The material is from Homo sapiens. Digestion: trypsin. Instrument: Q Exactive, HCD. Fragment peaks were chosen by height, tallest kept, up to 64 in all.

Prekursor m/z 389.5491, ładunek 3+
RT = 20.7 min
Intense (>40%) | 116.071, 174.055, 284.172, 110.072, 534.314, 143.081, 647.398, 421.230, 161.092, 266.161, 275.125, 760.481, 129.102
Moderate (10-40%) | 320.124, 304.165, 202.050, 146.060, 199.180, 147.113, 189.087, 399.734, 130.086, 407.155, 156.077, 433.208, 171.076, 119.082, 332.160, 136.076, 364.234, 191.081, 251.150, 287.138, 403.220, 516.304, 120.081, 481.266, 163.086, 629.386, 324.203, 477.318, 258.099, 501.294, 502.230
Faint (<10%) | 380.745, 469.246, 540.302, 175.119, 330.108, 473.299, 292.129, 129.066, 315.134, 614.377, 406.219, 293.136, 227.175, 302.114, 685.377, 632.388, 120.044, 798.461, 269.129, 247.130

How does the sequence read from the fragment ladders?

The precursor m/z of 389.5491 at charge 3+ translates to a neutral mass of 1165.625 Da.

y-ion series, C-terminus onward, starting at 19.018 (water plus a proton):
y1 147.113: +128.095 = K
y2 284.172: +137.059 = H
y3 421.230: +137.058 = H
y4 534.314: +113.084 = L/I
y5 647.398: +113.084 = L/I
y6 760.481: +113.083 = L/I
What remains between the final y ion and the whole peptide (MH+)? 406.15 = a stretch that the mass alone does not identify

Here is the b series, read from the N-terminus and starting from a proton (1.007):
b2 189.087: +188.080 = maybe G + M, or S + T; order not shown
b ion 407.155: +218.068 = maybe A + M(+15.99), or M + S; order not shown

Partial sequence: [188.080 Da][218.068 Da]LLLHHK. Read L as L or I.

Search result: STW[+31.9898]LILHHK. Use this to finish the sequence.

Gap 188.080 -> ST (188.080)
Gap 218.068 -> W[+31.9898] (218.069)
The peptide's calculated mass is 1165.624 Da.

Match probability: 0.90
Fragment ions: 284.17 y(2), 110.07 imm H, 534.31 y(4), 647.40 y(5), 421.23 y(3), 161.09 a(2), 266.16 y(2)-H2O, 760.48 y(6), 129.10 y(1)-H2O, 147.11 y(1), 189.09 b(2), 130.09 y(1)-NH3, 407.16 b(3), 433.21 internal TW[+31.9898]L, 171.08 b(2)-H2O, 364.23 internal ILH, 403.22 y(3)-H2O, 516.30 y(4)-H2O, 481.27 y(7)-NH3++, 324.20 y(5)++, 477.32 internal LILH, 501.29 internal ILHH, 502.23 b(4)-H2O, 380.75 y(6)++, 540.30 y(8)++